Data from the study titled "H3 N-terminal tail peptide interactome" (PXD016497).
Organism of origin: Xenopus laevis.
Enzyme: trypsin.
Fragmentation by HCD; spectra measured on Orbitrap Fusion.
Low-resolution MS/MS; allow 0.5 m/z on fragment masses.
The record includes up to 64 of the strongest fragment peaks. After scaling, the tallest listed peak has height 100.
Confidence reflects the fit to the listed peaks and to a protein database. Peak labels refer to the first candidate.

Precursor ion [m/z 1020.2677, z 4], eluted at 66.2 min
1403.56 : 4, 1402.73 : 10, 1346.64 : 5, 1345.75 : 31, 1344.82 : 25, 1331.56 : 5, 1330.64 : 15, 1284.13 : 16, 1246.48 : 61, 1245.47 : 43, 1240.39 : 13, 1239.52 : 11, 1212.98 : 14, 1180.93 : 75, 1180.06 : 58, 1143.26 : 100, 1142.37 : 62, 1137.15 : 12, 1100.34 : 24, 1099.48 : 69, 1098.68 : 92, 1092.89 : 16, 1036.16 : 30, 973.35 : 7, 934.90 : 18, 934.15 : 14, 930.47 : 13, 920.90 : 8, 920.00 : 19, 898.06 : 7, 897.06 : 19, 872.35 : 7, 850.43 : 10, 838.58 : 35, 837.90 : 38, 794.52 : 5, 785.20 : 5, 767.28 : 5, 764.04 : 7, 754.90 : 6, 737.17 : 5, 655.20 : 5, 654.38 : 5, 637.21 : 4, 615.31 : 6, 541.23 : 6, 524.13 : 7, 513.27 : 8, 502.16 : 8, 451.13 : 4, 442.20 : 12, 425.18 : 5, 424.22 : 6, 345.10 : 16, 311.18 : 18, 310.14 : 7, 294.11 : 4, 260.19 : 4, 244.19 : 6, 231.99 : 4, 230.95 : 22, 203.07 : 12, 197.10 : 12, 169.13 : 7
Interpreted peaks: 203.07 is a2, 230.95 is b2, 260.19 is y2, 345.10 is b3, 424.22 is b4-H2O, 442.20 is b4, 502.16 is y4, 524.13 is b5-NH3, 541.23 is b5, 615.31 is y5, 637.21 is b6-NH3, 654.38 is b6, 764.04 is y15++, 767.28 is b7-H2O, 785.20 is b7, 897.06 is y27+++ or b27-H2O+++, 920.00 is y19++, 973.35 is b9, 1036.16 is y31+++ or b32+++, 1098.68 is y33+++, 1142.37 is y34+++, 1180.06 is y35+++, 1212.98 is b23++ or y36+++, 1245.47 is y37+++, 1344.82 is y27++ or b27-H2O++, 1402.73 is y28++
Top hit: TENPVLMGMSSQN[Deamidated]GQLRGPLKPSAGPGGGGTQTQQINQLK
P(correct): 0.65
Runners-up: TENPVLMGMSSQ[Deamidated]NGQLRGPLKPSAGPGGGGTQTQQINQLK - 0.10
Neutral mass: 4077.042 Da